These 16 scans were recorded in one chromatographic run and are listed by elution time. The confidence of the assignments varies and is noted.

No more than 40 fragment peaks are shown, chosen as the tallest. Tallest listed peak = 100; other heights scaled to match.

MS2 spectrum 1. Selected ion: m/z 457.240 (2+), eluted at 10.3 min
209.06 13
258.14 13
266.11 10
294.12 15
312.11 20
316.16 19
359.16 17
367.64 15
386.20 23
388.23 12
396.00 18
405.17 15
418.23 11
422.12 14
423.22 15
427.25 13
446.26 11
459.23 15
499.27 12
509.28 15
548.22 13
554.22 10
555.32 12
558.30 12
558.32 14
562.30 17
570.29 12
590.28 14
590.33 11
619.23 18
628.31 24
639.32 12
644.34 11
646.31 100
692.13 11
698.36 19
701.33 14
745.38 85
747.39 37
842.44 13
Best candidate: APVEEAAAR, 85%
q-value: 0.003
Protein match: ABC transporter, permease protein (BruAb1_0837, Q57DT0)
Ions assigned:
388.23,y4
499.27,y5-H2O
628.31,y6-H2O
646.31,y6
745.38,y7
842.44,y8

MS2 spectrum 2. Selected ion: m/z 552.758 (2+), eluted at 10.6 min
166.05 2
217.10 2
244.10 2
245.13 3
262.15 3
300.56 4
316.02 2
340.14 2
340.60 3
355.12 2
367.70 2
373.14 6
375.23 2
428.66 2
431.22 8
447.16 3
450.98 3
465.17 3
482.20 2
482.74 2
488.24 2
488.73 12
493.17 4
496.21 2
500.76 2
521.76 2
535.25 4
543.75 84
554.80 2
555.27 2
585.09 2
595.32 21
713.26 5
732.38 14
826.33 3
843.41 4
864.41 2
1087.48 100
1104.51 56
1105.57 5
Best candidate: no peptide assigned

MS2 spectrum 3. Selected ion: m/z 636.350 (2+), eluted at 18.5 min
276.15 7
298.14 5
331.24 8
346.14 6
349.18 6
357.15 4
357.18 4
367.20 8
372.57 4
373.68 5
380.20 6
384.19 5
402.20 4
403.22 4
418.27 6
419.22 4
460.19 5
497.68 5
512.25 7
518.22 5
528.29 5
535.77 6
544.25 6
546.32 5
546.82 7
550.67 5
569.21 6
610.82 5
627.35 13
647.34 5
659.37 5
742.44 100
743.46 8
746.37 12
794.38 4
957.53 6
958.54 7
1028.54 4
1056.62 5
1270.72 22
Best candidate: unassigned

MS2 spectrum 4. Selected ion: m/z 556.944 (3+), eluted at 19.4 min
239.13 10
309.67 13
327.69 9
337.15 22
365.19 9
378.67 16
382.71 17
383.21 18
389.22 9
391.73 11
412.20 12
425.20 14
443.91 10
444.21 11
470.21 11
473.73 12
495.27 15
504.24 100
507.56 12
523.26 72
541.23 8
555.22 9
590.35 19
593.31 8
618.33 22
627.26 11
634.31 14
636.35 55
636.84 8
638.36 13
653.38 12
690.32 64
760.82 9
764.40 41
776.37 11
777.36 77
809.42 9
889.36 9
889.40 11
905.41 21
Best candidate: no reliable match

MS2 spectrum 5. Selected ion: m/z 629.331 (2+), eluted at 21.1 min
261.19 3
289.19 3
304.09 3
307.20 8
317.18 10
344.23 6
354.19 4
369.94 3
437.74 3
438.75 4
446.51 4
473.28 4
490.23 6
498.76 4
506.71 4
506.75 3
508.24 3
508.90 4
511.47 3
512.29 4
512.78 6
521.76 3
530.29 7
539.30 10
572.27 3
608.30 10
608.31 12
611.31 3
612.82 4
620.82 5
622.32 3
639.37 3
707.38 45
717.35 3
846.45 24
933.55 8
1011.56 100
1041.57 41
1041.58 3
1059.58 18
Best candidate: not identified

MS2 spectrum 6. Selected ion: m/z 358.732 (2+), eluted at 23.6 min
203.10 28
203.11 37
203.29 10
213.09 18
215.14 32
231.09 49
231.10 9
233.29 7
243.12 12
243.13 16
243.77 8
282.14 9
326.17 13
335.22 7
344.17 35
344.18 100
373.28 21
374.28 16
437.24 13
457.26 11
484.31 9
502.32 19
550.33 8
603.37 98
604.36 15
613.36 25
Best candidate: not identified

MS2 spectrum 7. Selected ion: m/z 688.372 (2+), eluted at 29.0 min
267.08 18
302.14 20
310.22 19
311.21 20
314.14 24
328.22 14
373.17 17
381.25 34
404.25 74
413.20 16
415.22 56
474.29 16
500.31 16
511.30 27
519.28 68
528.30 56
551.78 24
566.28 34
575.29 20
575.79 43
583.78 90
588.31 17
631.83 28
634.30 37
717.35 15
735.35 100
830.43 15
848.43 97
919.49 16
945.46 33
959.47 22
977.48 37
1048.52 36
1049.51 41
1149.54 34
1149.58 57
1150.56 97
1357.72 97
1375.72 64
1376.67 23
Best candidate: unknown

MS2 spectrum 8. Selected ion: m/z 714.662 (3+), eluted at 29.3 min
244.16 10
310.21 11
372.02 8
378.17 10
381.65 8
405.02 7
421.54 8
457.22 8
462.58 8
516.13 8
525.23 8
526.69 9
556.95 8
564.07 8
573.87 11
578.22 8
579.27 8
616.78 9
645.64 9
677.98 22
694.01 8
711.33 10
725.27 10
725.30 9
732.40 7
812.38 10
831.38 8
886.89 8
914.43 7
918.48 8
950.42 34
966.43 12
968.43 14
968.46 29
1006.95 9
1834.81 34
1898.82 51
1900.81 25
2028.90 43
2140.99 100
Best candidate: no peptide assigned

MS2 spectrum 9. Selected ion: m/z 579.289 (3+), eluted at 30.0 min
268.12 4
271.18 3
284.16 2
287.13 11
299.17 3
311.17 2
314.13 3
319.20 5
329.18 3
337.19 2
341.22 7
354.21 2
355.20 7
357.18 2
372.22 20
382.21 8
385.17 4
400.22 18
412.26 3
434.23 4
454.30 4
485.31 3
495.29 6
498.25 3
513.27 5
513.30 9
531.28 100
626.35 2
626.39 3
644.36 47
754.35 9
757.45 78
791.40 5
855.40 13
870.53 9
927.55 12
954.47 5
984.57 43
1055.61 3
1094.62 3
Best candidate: no peptide assigned

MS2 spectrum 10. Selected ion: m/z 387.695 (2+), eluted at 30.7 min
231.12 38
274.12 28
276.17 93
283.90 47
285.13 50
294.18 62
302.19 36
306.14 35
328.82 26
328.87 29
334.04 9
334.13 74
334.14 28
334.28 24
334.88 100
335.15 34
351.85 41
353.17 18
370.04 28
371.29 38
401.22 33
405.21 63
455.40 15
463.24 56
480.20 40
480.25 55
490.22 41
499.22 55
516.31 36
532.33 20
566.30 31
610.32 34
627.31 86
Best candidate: not identified

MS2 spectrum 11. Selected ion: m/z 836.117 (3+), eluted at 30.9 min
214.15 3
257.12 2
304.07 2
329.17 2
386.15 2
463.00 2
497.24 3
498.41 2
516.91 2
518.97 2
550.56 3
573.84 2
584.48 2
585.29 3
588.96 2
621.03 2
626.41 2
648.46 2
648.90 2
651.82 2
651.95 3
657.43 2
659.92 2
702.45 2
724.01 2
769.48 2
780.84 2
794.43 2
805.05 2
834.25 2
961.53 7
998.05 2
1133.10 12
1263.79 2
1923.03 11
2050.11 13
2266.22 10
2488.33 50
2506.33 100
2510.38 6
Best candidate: QISQGAPITVDRDNDKNPVVALR, 55%
Ions assigned:
214.15,a2
497.24,b5-NH3
585.29,b6
961.53,y17++
1133.10,y21++
2050.11,y19
2506.33,precursor

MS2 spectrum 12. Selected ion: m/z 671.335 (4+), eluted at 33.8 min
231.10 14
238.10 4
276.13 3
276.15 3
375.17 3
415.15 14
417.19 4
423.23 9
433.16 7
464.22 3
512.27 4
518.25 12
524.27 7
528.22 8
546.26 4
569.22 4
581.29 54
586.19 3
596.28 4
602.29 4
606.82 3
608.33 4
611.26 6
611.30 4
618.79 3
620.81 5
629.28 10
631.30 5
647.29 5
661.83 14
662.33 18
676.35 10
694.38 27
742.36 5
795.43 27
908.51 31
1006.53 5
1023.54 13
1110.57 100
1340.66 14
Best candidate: not identified
Seems to contain ions of: TESDLTLGTFEK (2+), giving b2 231.10, b4 433.16, y4 524.27, y5 581.29, b6 647.29, y6 694.38, y7 795.43, y8 908.51, y9 1023.54, y10 1110.57

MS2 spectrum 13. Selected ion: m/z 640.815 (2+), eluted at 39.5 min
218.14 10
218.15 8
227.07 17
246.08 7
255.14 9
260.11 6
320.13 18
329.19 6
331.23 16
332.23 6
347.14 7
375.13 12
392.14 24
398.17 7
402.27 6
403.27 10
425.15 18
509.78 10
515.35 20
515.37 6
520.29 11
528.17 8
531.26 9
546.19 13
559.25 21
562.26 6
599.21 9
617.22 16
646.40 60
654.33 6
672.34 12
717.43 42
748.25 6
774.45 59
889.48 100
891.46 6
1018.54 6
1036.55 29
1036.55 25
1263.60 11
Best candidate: unidentified
Seems to contain ions of: EDFNGAMLALAK (2+), giving y3 331.23, b3 392.14, y4 402.27, y5 515.35, y6 646.40, y7 717.43, y8 774.45

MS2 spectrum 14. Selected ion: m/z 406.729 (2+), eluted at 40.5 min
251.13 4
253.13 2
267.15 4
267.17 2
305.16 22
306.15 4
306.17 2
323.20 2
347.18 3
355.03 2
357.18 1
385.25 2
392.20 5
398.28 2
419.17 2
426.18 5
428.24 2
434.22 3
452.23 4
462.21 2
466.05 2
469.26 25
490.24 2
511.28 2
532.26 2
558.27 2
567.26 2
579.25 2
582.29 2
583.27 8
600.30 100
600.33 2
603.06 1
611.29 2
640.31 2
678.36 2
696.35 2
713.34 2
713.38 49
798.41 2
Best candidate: not identified

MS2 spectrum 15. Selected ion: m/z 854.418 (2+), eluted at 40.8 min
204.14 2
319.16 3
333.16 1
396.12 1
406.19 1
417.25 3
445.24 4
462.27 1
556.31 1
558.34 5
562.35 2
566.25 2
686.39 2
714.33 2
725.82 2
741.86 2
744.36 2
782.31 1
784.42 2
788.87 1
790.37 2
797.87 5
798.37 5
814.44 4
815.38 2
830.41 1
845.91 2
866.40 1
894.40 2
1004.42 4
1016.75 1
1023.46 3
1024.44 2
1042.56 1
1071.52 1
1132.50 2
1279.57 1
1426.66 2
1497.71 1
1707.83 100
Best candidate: none found

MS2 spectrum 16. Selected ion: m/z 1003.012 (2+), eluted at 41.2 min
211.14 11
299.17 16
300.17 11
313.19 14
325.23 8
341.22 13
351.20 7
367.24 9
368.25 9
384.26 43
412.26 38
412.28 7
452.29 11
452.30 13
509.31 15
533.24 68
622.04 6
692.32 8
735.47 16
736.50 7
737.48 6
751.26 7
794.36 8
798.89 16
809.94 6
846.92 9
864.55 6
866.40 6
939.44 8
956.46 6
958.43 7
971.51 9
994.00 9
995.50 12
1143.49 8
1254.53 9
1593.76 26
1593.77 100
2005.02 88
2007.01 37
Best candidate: no reliable match

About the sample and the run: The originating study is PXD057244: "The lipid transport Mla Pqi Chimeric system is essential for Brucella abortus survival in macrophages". Species sampled: Brucella abortus. Conditions of this sample: material: cell lysate; extract: Strep-tag affinity pull-down of MpcA (MagStrep XT beads). The digestion used trypsin. The instrument in this experiment was timsTOF Pro.